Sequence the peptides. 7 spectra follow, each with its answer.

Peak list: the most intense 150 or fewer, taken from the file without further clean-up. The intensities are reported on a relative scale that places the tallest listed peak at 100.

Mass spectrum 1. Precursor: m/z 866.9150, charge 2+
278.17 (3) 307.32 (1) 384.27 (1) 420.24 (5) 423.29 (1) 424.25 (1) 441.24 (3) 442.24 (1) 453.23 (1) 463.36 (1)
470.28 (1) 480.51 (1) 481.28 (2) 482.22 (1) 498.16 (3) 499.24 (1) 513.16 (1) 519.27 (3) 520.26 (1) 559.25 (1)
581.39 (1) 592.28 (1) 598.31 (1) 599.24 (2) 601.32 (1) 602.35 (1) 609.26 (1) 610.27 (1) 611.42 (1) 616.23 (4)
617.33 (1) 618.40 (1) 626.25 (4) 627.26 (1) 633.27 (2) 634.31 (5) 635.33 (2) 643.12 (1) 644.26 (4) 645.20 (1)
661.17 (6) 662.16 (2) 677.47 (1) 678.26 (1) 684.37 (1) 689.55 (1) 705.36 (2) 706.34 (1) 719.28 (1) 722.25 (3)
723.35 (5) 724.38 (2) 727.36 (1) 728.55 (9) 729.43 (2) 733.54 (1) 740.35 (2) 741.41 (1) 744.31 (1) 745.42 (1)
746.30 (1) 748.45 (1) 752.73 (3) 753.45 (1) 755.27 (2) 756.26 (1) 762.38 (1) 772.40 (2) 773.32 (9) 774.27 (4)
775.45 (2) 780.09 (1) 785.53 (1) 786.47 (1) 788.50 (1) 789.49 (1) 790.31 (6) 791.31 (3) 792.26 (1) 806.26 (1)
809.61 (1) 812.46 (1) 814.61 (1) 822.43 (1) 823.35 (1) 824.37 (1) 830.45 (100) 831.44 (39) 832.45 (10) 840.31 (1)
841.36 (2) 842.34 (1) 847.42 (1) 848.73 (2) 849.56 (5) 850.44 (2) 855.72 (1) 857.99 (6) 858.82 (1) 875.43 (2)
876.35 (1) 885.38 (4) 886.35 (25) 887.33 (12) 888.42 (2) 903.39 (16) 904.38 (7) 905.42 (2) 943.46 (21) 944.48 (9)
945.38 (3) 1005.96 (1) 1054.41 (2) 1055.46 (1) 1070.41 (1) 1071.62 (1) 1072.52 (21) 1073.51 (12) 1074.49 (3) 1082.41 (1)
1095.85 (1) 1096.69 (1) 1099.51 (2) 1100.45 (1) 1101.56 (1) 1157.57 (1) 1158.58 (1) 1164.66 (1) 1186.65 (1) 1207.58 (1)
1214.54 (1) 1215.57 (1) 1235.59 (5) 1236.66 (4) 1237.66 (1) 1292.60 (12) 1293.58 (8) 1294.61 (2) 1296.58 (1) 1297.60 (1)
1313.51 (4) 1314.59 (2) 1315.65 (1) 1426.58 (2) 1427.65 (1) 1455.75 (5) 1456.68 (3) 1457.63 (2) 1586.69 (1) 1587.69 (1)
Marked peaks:
m/z 278.17: b(2)
m/z 420.24: y(3)
m/z 441.24: b(3)
m/z 442.24: b(3) iso1
m/z 481.28: b(4)-NH3
m/z 482.22: b(4)-NH3 iso1
m/z 498.16: b(4)
m/z 499.24: b(4) iso1
m/z 519.27: y(4)
m/z 520.26: y(4) iso1
m/z 616.23: y(5)-H2O
m/z 633.27: a(5)
m/z 634.31: y(5)
m/z 635.33: y(5) iso1
m/z 644.26: b(5)-NH3
m/z 645.20: b(5)-NH3 iso1
m/z 661.17: b(5)
m/z 662.16: b(5) iso1
m/z 728.55: y(12)++
m/z 773.32: b(6)-NH3
m/z 774.27: b(6)-NH3 iso1
m/z 790.31: b(6)
m/z 791.31: b(6) iso1
m/z 830.45: y(7)
m/z 831.44: y(7) iso1
m/z 857.99: p-H2O++
m/z 875.43: a(7)
m/z 885.38: b(7)-H2O
m/z 886.35: b(7)-NH3
m/z 887.33: b(7)-NH3 iso1
m/z 903.39: b(7)
m/z 904.38: b(7) iso1
m/z 943.46: y(8)
m/z 944.48: y(8) iso1
m/z 1072.52: y(9)
m/z 1073.51: y(9) iso1
m/z 1099.51: b(9)
m/z 1100.45: b(9) iso1
m/z 1235.59: y(10)
m/z 1236.66: y(10) iso1
m/z 1292.60: y(11)
m/z 1293.58: y(11) iso1
m/z 1313.51: b(11)
m/z 1314.59: b(11) iso1
m/z 1455.75: y(12)
m/z 1456.68: y(12) iso1
Rank 1: YNYGYEIPVDVLC(cam)K
Certainty: confident, 99%

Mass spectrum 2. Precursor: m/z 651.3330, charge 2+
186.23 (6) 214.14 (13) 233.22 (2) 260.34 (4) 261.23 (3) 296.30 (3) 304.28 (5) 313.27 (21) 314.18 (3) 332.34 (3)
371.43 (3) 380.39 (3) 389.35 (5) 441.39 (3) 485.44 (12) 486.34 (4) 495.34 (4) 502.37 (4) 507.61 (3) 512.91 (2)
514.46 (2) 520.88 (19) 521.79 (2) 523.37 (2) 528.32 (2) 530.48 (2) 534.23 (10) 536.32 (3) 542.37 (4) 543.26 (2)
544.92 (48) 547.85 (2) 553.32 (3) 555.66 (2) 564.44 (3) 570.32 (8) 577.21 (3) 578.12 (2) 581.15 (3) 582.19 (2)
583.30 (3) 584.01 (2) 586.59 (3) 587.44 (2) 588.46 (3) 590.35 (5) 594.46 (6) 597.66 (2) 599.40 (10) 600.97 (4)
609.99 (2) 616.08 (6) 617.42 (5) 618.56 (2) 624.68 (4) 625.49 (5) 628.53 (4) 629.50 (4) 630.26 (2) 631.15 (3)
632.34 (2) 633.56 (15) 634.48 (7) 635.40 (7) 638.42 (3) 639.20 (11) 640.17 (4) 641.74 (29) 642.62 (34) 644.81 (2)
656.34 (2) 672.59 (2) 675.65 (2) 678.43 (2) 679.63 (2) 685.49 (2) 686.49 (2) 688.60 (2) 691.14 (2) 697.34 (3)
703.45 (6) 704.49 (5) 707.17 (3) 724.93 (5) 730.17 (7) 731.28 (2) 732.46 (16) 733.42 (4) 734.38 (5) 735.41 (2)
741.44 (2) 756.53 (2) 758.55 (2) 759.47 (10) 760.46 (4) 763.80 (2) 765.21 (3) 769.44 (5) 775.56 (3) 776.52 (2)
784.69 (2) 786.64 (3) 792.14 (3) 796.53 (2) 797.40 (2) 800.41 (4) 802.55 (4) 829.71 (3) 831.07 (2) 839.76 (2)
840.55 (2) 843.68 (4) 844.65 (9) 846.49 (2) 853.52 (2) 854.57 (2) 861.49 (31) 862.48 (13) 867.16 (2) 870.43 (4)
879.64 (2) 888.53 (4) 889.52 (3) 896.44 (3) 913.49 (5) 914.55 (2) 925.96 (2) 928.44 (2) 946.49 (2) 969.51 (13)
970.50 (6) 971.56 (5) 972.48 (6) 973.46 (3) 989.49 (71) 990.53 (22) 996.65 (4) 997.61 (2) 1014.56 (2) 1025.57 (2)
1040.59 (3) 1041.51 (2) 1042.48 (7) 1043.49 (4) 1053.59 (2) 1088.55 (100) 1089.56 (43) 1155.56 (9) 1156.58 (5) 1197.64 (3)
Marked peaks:
m/z 186.23: a(2)
m/z 214.14: b(2)
m/z 313.27: b(3)
m/z 389.35: y(3)
m/z 502.37: y(4)
m/z 544.92: y(9)++
m/z 553.32: b(5)-NH3
m/z 570.32: b(5)
m/z 599.40: y(5)-H2O
m/z 617.42: y(5)
m/z 618.56: y(5) iso1
m/z 642.62: p-H2O++
m/z 732.46: y(6)
m/z 733.42: y(6) iso1
m/z 800.41: b(7)
m/z 861.49: y(7)
m/z 862.48: y(7) iso1
m/z 896.44: b(8)-NH3
m/z 913.49: b(8)
m/z 914.55: b(8) iso1
m/z 972.48: y(8)-NH3
m/z 973.46: y(8)-NH3 iso1
m/z 989.49: y(8)
m/z 990.53: y(8) iso1
m/z 1042.48: b(9)
m/z 1043.49: b(9) iso1
m/z 1088.55: y(9)
m/z 1089.56: y(9) iso1
m/z 1155.56: b(10)
m/z 1156.58: b(10) iso1
Rank 1: NVVQEDDLEIK
Certainty: confident, 99%

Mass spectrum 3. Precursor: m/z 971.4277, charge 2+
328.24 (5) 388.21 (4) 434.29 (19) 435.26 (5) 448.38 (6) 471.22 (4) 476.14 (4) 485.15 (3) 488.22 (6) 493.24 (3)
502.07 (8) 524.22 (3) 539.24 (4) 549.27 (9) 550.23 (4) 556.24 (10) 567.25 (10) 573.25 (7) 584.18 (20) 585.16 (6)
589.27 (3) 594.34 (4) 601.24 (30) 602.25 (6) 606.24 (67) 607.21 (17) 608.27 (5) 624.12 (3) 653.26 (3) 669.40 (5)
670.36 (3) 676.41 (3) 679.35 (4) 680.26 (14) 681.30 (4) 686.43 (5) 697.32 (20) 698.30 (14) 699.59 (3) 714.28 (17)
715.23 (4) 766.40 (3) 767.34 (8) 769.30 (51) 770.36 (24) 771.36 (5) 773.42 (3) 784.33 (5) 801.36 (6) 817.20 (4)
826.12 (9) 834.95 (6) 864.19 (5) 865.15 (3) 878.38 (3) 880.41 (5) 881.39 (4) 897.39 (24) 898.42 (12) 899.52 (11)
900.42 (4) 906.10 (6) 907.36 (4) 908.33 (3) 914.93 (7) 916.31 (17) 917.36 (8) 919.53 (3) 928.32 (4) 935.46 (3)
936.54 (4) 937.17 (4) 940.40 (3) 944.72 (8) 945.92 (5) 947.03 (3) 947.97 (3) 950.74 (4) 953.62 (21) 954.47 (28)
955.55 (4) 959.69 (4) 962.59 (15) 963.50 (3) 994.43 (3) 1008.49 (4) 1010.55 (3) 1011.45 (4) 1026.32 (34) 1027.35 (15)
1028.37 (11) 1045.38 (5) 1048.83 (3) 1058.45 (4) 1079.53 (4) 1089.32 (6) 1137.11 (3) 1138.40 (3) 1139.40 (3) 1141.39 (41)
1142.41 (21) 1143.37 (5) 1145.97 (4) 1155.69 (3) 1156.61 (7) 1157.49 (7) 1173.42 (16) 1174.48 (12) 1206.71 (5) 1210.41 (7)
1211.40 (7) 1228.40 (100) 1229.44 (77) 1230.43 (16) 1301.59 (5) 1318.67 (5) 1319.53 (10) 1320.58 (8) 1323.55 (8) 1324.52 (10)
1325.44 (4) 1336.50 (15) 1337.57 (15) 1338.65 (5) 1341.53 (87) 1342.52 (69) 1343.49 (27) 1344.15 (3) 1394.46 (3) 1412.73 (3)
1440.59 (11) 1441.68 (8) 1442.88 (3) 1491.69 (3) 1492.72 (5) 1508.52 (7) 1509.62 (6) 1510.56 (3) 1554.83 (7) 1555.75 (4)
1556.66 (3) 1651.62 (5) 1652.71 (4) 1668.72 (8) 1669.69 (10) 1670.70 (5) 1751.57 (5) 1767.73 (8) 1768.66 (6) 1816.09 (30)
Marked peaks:
m/z 388.21: b(3)
m/z 434.29: y(3)
m/z 435.26: y(3) iso1
m/z 485.15: b(4)-NH3
m/z 502.07: b(4)
m/z 549.27: y(4)
m/z 550.23: y(4) iso1
m/z 573.25: a(5)
m/z 584.18: b(5)-NH3
m/z 585.16: b(5)-NH3 iso1
m/z 589.27: y(5)-NH3
m/z 601.24: b(5)
m/z 602.25: b(5) iso1
m/z 606.24: y(5)
m/z 607.21: y(5) iso1
m/z 697.32: b(6)-NH3
m/z 714.28: b(6)
m/z 715.23: b(6) iso1
m/z 769.30: y(6)
m/z 770.36: y(6) iso1
m/z 773.42: a(7)
m/z 784.33: b(7)-NH3
m/z 801.36: b(7)
m/z 897.39: y(7)
m/z 898.42: y(7) iso1
m/z 916.31: b(8)
m/z 917.36: b(8) iso1
m/z 962.59: p-H2O++
m/z 1026.32: y(8)
m/z 1027.35: y(8) iso1
m/z 1045.38: b(9)
m/z 1141.39: y(9)
m/z 1142.41: y(9) iso1
m/z 1173.42: b(10)
m/z 1174.48: b(10) iso1
m/z 1210.41: y(10)-H2O
m/z 1228.40: y(10)
m/z 1229.44: y(10) iso1
m/z 1319.53: b(11)-NH3
m/z 1320.58: b(11)-NH3 iso1
m/z 1323.55: y(11)-H2O
m/z 1324.52: y(11)-NH3
m/z 1325.44: y(11)-NH3 iso1
m/z 1336.50: b(11)
m/z 1337.57: b(11) iso1
m/z 1341.53: y(11)
m/z 1342.52: y(11) iso1
m/z 1440.59: y(12)
m/z 1441.68: y(12) iso1
m/z 1508.52: b(13)
m/z 1509.62: b(13) iso1
m/z 1668.72: y(14)
m/z 1669.69: y(14) iso1
m/z 1767.73: b(15)
m/z 1768.66: b(15) iso1
Rank 1: LC(cam)NNVLSDEQYGDC(cam)VR
Certainty: confident, 99%

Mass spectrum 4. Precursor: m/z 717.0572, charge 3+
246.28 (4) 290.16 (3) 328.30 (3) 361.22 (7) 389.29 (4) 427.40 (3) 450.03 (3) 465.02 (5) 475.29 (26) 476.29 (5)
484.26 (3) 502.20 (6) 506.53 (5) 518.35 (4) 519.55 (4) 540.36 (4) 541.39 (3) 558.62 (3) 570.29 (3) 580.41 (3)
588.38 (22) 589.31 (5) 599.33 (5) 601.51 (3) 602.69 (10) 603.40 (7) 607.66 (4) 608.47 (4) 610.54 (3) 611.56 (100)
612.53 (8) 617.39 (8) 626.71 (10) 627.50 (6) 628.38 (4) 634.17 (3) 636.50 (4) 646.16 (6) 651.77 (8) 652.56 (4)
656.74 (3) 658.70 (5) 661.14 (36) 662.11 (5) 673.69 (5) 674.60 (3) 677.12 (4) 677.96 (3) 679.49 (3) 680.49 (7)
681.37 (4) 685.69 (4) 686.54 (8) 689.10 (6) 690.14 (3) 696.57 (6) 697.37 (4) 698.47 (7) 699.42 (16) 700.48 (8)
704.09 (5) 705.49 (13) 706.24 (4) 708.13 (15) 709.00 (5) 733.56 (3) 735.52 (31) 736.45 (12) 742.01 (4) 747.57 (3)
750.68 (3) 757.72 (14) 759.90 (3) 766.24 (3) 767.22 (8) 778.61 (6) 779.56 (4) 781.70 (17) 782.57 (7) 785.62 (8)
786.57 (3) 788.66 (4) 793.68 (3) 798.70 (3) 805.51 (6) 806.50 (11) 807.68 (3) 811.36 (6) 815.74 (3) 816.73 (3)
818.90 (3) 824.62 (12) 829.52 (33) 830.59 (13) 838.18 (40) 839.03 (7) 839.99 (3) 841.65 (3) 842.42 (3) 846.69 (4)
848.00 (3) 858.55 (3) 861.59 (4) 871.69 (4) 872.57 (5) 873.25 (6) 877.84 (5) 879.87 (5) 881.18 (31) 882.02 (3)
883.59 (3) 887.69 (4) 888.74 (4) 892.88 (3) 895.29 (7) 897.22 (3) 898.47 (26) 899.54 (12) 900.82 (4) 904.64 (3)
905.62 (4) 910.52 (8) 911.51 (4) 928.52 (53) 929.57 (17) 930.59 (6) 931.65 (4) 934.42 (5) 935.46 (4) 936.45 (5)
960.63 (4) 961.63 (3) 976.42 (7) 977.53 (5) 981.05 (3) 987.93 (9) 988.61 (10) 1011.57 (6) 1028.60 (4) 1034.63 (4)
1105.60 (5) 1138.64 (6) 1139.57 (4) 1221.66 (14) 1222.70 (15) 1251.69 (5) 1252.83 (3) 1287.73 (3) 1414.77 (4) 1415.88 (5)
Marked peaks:
m/z 246.28: y(2)
m/z 290.16: b(3)
m/z 389.29: b(4)
m/z 475.29: y(4)
m/z 476.29: y(4) iso1
m/z 588.38: y(5)
m/z 599.33: b(6)-H2O
m/z 611.56: y(10)++
m/z 626.71: b(12)++
m/z 661.14: y(11)++
m/z 708.13: b(13)++
m/z 735.52: y(6)
m/z 736.45: y(6) iso1
m/z 781.70: b(14)++
m/z 824.62: y(14)++
m/z 829.52: b(8)
m/z 830.59: b(8) iso1
m/z 838.18: b(15)++
m/z 881.18: y(15)++
m/z 898.47: y(7)
m/z 899.54: y(7) iso1
m/z 928.52: b(9)
m/z 929.57: b(9) iso1
m/z 987.93: b(18)++ or y(17)++
m/z 1011.57: y(8)
m/z 1138.64: b(11)
m/z 1139.57: b(11) iso1
m/z 1221.66: y(10)
m/z 1251.69: b(12)
m/z 1252.83: b(12) iso1
m/z 1414.77: b(13)
Rank 1: SSDVLDVLVPILYFLNDAR
Certainty: confident, 99%

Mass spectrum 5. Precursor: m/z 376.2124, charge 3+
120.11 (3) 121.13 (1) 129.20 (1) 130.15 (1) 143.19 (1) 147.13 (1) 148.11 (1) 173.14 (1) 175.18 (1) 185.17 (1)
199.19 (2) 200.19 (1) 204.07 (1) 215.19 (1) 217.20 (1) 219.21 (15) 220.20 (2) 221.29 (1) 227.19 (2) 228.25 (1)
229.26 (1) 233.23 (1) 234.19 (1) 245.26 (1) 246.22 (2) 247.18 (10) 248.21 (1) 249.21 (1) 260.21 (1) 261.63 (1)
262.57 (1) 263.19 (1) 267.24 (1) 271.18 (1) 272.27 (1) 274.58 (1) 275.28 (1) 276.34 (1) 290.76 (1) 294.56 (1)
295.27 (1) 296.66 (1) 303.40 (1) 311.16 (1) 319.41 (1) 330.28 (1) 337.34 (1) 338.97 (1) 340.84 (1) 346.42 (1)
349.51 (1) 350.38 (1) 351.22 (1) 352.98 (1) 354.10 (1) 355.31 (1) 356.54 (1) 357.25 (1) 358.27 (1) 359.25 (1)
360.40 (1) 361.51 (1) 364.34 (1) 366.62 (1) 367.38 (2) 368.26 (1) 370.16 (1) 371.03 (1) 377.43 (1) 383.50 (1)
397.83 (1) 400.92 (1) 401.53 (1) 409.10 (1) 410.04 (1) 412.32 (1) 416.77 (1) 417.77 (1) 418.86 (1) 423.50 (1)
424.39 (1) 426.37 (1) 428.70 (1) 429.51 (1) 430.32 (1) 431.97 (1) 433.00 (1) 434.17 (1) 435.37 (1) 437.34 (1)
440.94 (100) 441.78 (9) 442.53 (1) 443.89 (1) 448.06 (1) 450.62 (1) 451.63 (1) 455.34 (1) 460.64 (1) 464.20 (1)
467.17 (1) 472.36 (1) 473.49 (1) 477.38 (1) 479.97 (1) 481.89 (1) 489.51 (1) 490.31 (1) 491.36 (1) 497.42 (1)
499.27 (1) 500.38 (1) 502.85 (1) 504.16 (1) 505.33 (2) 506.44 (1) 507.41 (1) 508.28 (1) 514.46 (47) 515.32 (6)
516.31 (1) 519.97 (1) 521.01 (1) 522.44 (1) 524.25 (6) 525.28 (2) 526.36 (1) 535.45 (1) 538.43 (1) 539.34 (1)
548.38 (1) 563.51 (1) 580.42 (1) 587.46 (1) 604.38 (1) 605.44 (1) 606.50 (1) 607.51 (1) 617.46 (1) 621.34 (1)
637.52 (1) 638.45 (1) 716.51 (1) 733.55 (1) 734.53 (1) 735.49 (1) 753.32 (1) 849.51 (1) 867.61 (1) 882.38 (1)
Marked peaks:
m/z 120.11: immonium F
m/z 219.21: a(2)
m/z 247.18: b(2)
m/z 440.94: y(7)++
m/z 514.46: y(8)++
Rank 1: VFFKDETIK
Certainty: probable, 90%

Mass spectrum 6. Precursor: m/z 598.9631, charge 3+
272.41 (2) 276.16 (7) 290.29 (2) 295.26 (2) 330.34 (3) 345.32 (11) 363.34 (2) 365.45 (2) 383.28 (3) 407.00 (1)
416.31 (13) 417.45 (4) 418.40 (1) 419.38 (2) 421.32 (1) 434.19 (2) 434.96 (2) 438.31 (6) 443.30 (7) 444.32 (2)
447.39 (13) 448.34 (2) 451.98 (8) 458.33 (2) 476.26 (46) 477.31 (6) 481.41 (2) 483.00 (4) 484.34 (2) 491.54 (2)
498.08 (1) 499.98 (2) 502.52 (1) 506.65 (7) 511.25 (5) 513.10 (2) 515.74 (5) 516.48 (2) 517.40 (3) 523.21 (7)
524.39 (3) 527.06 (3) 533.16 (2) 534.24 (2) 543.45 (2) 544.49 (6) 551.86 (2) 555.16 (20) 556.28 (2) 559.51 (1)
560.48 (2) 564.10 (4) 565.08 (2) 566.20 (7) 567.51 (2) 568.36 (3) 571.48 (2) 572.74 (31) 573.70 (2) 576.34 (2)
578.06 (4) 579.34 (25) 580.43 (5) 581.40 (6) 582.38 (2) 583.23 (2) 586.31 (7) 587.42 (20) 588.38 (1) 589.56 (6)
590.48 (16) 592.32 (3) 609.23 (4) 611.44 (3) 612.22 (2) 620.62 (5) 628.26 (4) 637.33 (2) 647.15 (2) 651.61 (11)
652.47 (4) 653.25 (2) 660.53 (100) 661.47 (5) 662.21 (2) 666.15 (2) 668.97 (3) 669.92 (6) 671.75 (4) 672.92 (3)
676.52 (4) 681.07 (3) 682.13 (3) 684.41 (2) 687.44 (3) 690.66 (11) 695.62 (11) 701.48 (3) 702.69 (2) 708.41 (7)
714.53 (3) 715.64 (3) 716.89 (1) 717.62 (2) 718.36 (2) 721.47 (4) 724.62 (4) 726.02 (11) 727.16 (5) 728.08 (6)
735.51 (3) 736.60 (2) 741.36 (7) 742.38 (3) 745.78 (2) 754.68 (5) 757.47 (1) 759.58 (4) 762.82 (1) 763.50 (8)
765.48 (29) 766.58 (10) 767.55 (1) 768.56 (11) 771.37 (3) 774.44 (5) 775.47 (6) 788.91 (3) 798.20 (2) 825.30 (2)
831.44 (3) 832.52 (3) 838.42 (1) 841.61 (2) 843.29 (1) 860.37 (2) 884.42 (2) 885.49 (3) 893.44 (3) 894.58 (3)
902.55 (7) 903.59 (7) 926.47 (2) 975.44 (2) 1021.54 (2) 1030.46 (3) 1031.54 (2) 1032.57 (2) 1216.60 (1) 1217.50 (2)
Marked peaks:
m/z 345.32: y(3)
m/z 416.31: y(4)
m/z 417.45: y(4) iso1
m/z 447.39: y(8)++
m/z 451.98: b(9)++
m/z 476.26: b(4)
m/z 477.31: b(4) iso1
m/z 511.25: y(10)++
m/z 555.16: y(11)++
m/z 579.34: y(5)
m/z 580.43: y(5) iso1
m/z 660.53: y(13)++
m/z 687.44: b(6)
m/z 690.66: b(13)++
m/z 708.41: y(6)
m/z 726.02: b(14)++
m/z 765.48: y(7)
m/z 766.58: y(7) iso1
m/z 774.44: b(7)
m/z 831.44: b(8)
m/z 893.44: y(8)
m/z 902.55: b(9)
m/z 1030.46: b(10)
m/z 1031.54: b(10) iso1
Rank 1: ISFQPNSGAQGEYAGLR
Certainty: confident, 99%

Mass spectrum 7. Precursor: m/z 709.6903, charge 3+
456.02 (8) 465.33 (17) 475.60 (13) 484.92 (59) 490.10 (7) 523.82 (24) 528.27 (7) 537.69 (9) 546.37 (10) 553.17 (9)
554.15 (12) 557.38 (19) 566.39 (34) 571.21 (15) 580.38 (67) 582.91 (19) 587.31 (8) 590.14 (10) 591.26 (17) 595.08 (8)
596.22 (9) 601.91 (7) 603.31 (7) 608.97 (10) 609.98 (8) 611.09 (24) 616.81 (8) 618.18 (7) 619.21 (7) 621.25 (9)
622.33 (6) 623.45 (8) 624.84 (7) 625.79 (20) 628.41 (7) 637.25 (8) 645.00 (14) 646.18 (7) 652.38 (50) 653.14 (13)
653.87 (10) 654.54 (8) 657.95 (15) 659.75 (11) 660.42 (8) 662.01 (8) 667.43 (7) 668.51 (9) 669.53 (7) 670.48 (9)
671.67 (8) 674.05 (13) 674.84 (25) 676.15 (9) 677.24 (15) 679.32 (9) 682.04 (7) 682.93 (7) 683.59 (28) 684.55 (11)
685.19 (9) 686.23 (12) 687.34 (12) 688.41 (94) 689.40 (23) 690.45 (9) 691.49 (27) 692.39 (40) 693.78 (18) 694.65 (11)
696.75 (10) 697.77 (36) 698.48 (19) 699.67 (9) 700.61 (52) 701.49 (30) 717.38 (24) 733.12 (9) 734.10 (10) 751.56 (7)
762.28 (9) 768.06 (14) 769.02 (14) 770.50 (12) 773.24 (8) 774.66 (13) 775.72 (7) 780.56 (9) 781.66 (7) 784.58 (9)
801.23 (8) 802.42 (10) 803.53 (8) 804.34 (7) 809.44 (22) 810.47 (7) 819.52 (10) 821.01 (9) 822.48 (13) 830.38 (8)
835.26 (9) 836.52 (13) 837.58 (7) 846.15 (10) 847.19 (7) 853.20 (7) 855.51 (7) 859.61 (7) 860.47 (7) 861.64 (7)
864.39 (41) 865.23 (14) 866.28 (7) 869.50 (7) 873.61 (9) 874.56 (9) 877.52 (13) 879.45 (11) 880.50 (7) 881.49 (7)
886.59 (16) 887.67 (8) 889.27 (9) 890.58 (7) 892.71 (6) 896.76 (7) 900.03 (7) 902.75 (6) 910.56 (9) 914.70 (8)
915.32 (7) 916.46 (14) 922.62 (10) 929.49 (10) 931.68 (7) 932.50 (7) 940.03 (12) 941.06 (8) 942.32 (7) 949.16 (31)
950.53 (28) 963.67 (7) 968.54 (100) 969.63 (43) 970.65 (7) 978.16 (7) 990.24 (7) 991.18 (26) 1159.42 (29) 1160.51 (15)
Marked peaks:
m/z 484.92: y(9)++
m/z 490.10: b(4)
m/z 523.82: b(9)++
m/z 580.38: b(10)++
m/z 591.26: b(5)
m/z 653.87: y(12)++
m/z 679.32: b(12)++
m/z 770.50: y(7)
m/z 819.52: y(15)++
m/z 836.52: b(15)++
m/z 949.16: b(8)
m/z 968.54: y(9)
m/z 969.63: y(9) iso1
m/z 991.18: b(18)++
m/z 1159.42: b(10)
m/z 1160.51: b(10) iso1
Rank 1: YDPNTDDQPIPTTNVPIVK
Certainty: probable, 90%

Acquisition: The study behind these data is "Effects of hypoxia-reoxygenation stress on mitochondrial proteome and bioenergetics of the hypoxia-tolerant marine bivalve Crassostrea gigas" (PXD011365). This one is from Magallana gigas. The sample was digested using trypsin. The fragment scans are low resolution (about ±0.5 m/z).